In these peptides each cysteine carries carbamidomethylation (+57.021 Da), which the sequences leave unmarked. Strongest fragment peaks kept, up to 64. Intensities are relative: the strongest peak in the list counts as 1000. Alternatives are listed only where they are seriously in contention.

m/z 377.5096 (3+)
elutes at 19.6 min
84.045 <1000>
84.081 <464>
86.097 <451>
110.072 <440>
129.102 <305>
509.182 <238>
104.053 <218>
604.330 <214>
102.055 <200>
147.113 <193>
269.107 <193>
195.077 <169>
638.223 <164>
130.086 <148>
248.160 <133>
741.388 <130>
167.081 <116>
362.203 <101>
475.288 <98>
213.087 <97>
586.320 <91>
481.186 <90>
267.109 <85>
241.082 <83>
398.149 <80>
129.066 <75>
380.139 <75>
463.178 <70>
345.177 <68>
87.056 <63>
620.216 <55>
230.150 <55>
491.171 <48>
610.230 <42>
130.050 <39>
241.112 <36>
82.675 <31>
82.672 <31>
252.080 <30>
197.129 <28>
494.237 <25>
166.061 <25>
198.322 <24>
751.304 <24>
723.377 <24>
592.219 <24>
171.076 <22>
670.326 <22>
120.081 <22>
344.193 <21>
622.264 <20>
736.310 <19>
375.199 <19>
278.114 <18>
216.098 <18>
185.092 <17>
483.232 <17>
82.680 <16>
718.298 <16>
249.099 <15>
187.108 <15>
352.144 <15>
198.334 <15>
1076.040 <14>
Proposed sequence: EEMHELNTK
Probability correct: 0.99
Mods: none
Theoretical neutral mass: 1129.5074 Da
Precursor error: -0.4 ppm
Share of listed intensity explained: 81%
Source protein: Aldo-keto reductase, putative (G4LXS0)
Protein's organism: Schistosoma mansoni
Annotation:
84.045 → immonium E-H2O
84.081 → immonium K-NH3
86.097 → immonium L/I
87.056 → immonium N
102.055 → a1
104.053 → immonium M
110.072 → immonium H
129.102 → y1-H2O
130.086 → y1-NH3
147.113 → y1
216.098 → internal-NT
230.150 → y2-H2O
241.082 → b2-H2O
241.112 → internal-MH-CO
248.160 → y2
249.099 → internal-HE-H2O
267.109 → internal-HE
269.107 → internal-MH
344.193 → y3-H2O
345.177 → y3-NH3
362.203 → y3
380.139 → internal-EMH-H2O
398.149 → internal-EMH
475.288 → y4
494.237 → internal-HELN
509.182 → b4-H2O
586.320 → y5-H2O
604.330 → y5
638.223 → b5-H2O
723.377 → y6-H2O
741.388 → y6
751.304 → b6-H2O

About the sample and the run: The analysed material came from Schistosoma mansoni. Conditions of this sample: material: esophageal fragment; time: adult, 45 days after mouse infection. Protein digestion was performed with trypsin.